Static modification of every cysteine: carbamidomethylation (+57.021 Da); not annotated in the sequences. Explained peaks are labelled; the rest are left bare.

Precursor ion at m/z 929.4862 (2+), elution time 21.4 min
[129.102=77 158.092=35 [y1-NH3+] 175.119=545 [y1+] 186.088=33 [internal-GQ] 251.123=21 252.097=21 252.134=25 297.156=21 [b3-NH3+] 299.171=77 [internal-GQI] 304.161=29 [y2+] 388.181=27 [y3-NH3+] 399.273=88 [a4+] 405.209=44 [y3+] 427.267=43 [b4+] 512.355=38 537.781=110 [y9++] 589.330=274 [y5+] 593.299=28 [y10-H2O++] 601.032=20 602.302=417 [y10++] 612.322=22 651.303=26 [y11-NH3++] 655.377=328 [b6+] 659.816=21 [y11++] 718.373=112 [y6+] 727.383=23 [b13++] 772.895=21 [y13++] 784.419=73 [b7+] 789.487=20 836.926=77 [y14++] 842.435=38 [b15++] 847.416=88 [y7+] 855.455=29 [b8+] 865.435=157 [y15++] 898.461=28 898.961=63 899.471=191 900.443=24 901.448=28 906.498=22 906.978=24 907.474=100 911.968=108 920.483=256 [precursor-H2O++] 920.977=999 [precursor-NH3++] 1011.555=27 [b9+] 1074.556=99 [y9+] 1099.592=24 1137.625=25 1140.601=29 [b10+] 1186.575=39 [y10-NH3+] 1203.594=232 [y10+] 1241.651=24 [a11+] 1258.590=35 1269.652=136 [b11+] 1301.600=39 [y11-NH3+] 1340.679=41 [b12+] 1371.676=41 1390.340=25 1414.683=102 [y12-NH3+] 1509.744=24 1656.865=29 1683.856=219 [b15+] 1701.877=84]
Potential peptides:
#1 KGQILDEAREEALTER (prob. 99%)
Molecular formula: C77H132N24O29 | Calculated monoisotopic mass: 1856.9592 Da | Intensity explained: 82% | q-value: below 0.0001 | From protein: ATP synthase subunit b (atpF, B6EHU1) | Taxon: Aliivibrio salmonicida

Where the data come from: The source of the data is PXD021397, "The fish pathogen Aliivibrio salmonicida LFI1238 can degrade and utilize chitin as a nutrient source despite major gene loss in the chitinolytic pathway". The sample derives from Aliivibrio salmonicida LFI1238. The proteins underwent trypsin digestion. Setup: Q Exactive, HCD.